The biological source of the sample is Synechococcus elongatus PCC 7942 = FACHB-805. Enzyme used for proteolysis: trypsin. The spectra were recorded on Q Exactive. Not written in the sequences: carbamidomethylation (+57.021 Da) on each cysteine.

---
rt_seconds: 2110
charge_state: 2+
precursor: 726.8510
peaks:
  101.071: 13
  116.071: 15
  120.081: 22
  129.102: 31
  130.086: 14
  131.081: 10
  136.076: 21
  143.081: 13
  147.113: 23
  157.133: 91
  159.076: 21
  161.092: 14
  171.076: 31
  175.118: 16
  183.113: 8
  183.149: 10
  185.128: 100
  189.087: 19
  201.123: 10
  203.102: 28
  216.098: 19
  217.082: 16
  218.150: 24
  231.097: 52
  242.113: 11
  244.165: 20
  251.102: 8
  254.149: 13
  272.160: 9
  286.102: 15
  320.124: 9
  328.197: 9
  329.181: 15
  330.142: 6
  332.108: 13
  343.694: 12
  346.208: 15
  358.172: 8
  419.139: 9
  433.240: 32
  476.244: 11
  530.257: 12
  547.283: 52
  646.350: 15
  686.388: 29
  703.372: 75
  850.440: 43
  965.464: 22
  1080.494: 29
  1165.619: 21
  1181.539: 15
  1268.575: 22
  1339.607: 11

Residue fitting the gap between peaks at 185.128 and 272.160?
They sit 87.032 apart, and that matches serine (S) (residue mass 87.032).

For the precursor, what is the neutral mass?
First m/z − 1.00728, then × 2: 1451.687 Da.

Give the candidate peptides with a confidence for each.
IASTDDFGVNSQAK
Posterior probability: 0.99

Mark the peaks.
{"b(2)": 185.128, "a(2)": 157.133, "y(7)": 703.372, "y(5)": 547.283, "y(8)": 850.440, "y(4)": 433.240, "y(1)-H2O": 129.102, "int. ST-H2O": 171.076, "y(10)": 1080.494, "y(2)": 218.150, "y(1)": 147.113, "y(12)": 1268.575, "y(9)": 965.464, "immonium F": 120.081, "int. AS": 159.076, "a(3)": 244.165, "int. SQ": 216.098, "int. ST": 189.087, "int. TD": 217.082, "y(6)": 646.350, "y(11)": 1181.539, "y(3)-NH3": 329.181, "y(3)": 346.208, "int. ST-CO": 161.092, "y(1)-NH3": 130.086, "int. TDD": 332.108, "b(3)-H2O": 254.149, "immonium Q": 101.071, "y(5)-NH3": 530.257, "y(13)": 1339.607, "int. AS-CO": 131.081, "y(2)-NH3": 201.123, "y(3)-H2O": 328.197, "b(3)": 272.160, "int. DFG": 320.124, "int. STDD": 419.139, "int. GVNS": 358.172, "int. NSQ": 330.142}

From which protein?
Anhydro-N-acetylmuramic acid kinase (anmK, Q31P96), residues 326 to 339; it is shared, with other genes numbering 1.

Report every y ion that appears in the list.
y1, y2, y3, y4, y5, y6, y7, y8, y9, y10, y11, y12 and y13.

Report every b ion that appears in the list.
b2 and b3.